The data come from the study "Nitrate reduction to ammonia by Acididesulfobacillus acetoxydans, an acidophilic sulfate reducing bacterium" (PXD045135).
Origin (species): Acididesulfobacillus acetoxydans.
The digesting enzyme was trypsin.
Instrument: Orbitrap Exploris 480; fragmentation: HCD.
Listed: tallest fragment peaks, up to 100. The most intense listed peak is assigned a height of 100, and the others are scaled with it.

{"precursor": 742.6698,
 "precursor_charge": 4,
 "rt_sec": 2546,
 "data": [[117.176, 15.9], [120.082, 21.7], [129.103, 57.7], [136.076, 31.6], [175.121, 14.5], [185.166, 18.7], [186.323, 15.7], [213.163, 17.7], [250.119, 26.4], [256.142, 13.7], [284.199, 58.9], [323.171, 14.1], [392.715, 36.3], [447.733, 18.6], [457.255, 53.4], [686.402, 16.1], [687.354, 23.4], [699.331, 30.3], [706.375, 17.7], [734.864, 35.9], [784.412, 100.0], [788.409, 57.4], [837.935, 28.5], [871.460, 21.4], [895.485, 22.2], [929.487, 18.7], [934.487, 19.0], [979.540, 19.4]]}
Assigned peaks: 175.121 y1+, 185.166 a2+, 213.163 b2+, 284.199 b3+, 392.715 y8++, 457.255 y5+, 687.354 y7+, 784.412 y8+, 895.485 y26+++, 979.540 y10-NH3+
Assignment: VLALPGPAVLEVRIPSDEDVLPMVPGGAR
Probability: 60%
Alternative assignments: none in contention
Measured neutral mass: 2966.650 Da